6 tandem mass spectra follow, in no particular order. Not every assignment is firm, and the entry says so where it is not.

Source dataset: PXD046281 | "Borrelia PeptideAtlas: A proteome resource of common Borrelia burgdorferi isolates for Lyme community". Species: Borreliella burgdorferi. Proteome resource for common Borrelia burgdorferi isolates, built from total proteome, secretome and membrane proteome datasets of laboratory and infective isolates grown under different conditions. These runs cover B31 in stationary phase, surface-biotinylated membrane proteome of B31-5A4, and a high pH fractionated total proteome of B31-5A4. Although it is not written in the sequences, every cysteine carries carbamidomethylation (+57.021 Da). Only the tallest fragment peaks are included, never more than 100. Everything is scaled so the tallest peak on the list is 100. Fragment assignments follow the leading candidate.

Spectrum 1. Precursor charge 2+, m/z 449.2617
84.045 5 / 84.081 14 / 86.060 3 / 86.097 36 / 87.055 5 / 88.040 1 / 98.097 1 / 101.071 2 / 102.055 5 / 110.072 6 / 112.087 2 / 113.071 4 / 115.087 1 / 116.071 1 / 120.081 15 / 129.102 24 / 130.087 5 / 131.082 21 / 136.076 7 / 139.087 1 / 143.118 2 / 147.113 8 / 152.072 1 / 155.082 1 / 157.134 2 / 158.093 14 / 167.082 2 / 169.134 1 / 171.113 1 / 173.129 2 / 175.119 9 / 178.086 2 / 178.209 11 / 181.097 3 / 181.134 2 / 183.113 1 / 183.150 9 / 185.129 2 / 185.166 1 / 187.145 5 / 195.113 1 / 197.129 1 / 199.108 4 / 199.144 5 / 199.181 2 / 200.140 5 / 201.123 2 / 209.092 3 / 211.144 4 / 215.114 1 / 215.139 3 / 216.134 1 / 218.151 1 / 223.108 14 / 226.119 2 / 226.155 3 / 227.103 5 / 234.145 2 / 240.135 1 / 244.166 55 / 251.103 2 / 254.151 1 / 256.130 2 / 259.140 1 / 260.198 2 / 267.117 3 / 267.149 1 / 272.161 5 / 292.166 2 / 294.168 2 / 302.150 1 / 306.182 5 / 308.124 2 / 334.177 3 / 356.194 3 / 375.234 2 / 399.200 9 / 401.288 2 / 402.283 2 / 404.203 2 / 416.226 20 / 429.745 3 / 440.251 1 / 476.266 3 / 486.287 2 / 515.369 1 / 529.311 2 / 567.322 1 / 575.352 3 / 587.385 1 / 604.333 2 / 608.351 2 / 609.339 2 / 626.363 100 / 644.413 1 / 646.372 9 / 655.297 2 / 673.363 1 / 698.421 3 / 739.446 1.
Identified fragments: no assignments
Top hit: unknown

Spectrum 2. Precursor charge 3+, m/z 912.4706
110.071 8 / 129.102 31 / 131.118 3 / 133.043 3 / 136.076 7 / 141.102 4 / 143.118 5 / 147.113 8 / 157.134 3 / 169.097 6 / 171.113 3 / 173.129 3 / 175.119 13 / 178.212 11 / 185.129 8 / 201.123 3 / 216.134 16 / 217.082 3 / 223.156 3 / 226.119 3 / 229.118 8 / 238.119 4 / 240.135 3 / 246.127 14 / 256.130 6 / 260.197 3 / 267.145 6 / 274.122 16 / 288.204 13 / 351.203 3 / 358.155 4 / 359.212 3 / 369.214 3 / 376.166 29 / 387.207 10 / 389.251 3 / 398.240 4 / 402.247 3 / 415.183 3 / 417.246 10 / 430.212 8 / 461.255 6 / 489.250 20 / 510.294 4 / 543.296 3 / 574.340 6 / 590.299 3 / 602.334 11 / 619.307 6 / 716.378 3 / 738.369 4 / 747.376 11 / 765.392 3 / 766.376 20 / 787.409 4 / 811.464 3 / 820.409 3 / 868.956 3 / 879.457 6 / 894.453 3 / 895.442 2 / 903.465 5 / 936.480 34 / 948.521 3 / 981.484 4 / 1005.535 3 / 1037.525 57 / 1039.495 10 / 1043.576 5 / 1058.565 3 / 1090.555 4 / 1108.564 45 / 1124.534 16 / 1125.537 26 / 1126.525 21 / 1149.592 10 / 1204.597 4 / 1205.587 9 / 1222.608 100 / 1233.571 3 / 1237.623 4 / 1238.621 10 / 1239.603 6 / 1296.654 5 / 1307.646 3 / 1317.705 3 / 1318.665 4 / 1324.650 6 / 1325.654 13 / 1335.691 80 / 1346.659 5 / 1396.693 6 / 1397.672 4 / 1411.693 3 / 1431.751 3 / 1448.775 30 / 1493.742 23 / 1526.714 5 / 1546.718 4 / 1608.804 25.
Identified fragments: no assignments
Top hit: no confident match

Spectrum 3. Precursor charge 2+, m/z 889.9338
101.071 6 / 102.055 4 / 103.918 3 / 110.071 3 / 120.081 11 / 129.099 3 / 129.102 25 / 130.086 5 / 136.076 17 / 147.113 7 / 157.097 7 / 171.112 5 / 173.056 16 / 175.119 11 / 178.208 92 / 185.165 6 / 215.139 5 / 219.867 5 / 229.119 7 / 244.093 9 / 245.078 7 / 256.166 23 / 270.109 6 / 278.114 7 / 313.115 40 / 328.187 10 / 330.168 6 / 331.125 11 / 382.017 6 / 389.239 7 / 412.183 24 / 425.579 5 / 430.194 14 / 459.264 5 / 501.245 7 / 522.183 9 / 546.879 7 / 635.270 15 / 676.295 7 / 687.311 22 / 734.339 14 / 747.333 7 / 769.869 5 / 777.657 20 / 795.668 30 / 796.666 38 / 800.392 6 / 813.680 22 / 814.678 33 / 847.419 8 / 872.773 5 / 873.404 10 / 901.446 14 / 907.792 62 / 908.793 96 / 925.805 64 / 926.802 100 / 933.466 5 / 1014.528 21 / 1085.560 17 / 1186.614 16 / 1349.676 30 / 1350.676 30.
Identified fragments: no assignments
Top hit: unassigned

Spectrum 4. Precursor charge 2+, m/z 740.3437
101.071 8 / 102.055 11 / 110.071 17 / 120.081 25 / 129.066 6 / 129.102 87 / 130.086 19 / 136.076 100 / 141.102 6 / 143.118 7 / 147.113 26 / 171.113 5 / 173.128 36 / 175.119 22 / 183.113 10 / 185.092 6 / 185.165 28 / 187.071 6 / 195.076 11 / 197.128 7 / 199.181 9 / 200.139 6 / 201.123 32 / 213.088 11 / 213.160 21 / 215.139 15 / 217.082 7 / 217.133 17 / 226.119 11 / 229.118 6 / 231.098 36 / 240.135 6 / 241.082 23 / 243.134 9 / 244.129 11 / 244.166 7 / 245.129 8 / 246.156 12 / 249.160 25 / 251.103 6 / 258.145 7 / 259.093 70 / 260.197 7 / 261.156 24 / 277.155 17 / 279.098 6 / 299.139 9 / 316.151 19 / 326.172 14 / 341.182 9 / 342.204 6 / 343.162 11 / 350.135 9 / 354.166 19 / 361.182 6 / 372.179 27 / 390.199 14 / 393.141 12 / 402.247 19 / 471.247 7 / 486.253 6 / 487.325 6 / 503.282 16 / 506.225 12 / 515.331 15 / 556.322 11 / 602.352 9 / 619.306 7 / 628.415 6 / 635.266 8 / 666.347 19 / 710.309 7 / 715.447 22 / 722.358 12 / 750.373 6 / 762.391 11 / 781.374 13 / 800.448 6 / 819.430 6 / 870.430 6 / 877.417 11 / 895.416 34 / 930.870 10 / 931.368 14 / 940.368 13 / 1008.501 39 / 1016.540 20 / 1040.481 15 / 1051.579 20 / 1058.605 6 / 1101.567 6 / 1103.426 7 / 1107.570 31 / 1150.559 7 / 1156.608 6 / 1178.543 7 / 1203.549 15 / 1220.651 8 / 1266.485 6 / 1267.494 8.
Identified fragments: y1 +K 147.11; y2 +I 260.20; y4 +Q(+0.98)N 503.28; y5 +Y 666.35; b2 +KN(+0.98) 244.13; b4 +IE 486.25; y1-H2O 129.10; y1-NH3 130.09; b2-H2O 226.12; imm. E 102.06; imm. F 120.08; imm. Y 136.08
Top hit: KN(+0.98)IEFT(+79.97)YQ(+0.98)NIK - leaning, 70% or KN(+0.98)IEFT(+79.97)YQN(+0.98)IK - doubtful, 25% or KN(+0.98)IEFTY(+79.97)QN(+0.98)IK - doubtful, 5%

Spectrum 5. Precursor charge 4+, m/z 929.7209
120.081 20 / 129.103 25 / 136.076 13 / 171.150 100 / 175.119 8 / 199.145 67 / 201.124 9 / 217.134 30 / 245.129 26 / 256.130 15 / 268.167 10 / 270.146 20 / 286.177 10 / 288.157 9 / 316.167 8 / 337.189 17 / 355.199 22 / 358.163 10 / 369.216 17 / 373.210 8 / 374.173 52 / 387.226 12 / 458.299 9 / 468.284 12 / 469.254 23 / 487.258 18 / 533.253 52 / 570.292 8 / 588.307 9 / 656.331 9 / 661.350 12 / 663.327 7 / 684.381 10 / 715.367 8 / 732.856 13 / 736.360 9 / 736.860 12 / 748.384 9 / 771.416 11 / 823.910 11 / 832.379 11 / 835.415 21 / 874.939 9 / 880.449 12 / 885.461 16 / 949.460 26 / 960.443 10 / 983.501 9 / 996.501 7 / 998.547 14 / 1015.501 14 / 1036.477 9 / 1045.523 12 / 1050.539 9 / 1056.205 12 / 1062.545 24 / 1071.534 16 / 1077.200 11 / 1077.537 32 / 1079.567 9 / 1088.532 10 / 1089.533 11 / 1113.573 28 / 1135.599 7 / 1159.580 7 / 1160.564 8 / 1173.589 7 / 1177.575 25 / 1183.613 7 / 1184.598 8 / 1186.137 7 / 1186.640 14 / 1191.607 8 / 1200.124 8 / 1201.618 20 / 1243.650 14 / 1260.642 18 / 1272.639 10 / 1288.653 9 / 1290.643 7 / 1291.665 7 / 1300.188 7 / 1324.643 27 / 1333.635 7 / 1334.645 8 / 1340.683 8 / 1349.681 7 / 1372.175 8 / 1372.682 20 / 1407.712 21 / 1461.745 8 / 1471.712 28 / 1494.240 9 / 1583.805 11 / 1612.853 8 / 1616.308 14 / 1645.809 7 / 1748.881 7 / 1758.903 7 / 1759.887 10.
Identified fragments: y1 +R 175.12; y4 +PM(+15.99)N 533.25; y5 +K 661.35; y6 +S 748.38; y7 +S 835.42; y8 +N 949.46; y9 +L 1062.55; y10 +D 1177.58; y11 +F 1324.64; y12 +F 1471.71; y12++ 736.36; y18++ 1071.53; y19++ +K 1135.60; y23++ 1372.18; y27+++ 1077.20; b2 +VV 199.15; b3 +S 286.18; b4 +S 373.21; y4-CH4SO 469.25; y6-CH4SO 684.38; y7-CH4SO 771.42; y8-CH4SO 885.46; y9-CH4SO 998.55; y9-NH3 1045.52; y10-CH4SO 1113.57; y11-CH4SO 1260.64; y12-CH4SO 1407.71; b3-H2O 268.17; b4-H2O 355.20; b5-H2O 468.28; a2 171.15; internal SL 201.12; internal PF-CO 217.13; internal PF 245.13; internal SSL-H2O 270.15; internal SSL 288.16; internal IDE 358.16; internal PFE 374.17; internal VSSL 387.23; internal LPFE 487.26; internal PFELT 588.31; imm. F 120.08; y12++ 13C 736.86; y27+++ 13C 1077.54; y23++ 13C 1372.68
Top hit: VVSSLPFELTEDQKISIDEIFFDLNSSKPM(+15.99)NR with an M+1 precursor - confident, 98%

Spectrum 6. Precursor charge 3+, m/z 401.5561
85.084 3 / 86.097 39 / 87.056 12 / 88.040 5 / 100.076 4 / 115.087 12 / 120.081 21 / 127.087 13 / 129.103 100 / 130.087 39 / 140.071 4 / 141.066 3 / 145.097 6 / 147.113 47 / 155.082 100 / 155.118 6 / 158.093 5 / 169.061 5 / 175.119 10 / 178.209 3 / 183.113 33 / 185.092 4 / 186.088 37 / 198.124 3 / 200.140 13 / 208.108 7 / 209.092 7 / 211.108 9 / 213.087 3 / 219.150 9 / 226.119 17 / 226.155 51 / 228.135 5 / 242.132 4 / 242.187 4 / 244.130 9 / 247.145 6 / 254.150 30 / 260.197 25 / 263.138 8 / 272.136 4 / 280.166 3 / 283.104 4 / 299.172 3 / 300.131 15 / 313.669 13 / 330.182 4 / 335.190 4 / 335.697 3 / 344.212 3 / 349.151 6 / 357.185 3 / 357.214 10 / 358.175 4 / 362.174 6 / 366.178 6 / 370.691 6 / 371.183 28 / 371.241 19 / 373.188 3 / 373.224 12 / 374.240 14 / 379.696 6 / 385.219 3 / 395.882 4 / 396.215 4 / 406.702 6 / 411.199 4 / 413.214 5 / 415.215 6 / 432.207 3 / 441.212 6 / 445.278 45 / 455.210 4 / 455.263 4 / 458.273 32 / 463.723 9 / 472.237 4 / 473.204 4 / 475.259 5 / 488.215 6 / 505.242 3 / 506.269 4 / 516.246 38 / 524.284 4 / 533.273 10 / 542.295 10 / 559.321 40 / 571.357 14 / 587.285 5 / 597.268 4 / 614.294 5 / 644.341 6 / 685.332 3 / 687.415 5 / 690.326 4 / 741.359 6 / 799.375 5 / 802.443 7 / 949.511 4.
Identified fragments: no assignments
Top hit: not identified